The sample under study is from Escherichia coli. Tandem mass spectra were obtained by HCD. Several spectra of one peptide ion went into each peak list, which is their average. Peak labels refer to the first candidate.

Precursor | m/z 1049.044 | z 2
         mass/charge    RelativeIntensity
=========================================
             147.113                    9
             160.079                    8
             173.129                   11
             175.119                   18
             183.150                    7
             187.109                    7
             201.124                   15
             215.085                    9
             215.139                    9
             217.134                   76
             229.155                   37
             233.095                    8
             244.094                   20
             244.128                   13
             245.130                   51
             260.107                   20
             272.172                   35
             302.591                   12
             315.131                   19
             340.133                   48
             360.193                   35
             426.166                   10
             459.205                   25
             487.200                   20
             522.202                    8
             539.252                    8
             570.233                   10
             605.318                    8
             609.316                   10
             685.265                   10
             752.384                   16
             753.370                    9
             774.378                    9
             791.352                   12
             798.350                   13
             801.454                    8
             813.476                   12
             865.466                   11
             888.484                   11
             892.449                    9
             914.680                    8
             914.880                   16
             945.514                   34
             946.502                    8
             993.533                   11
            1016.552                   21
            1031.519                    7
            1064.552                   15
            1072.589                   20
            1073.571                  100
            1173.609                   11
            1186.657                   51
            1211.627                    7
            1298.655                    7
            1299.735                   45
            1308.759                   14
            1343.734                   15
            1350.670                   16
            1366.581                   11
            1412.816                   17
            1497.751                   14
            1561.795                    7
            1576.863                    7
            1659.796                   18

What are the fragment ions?
175.119 y1 +R, 801.454 y8, 888.484 y9 +S, 945.514 y10 +G, 1016.552 y11 +A, 1073.571 y12 +G, 1186.657 y13 +I, 1299.735 y14 +I, 1412.816 y15 +I, 260.107 b2 +MQ, 522.202 b4 +FD, 685.265 b5 +Y, 798.350 b6 +I, 426.166 FDY internal, 539.252 FDYI internal, 946.502 y10 13C

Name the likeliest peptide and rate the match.
MQFDYIIIGAGSAGNVLATR
Reliability: high, 99%
Alternative assignments: none found

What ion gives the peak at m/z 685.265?
At m/z 685.265 the ion is b5, which denotes the first 5 residues (MQFDY), charge 1+.

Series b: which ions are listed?
b2, b4, b5 and b6.

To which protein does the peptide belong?
Oxygen-dependent choline dehydrogenase (betA, P17444), residues 1 to 20.